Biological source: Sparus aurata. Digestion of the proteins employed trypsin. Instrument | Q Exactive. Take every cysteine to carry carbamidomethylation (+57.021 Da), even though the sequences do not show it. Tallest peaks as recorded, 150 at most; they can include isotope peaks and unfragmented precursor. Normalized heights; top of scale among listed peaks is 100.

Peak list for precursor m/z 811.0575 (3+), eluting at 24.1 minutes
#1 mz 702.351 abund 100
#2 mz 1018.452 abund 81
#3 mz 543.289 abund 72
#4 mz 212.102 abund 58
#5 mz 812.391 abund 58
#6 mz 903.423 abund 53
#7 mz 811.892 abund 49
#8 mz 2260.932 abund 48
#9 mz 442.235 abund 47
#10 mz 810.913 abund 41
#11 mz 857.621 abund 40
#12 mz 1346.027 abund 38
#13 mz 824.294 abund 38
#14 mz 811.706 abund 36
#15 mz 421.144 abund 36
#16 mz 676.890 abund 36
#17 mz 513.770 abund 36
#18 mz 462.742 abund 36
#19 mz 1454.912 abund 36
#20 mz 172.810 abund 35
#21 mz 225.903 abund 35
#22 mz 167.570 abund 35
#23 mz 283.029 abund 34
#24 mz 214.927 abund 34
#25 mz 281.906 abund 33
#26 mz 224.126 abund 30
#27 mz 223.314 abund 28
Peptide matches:
* RATTSANPNLGSGSVDSPSSGGQQR	60%
* other	40%
Marked peaks: b10++ = 513.770, b7 = 702.351, y9 = 903.423, y10 = 1018.452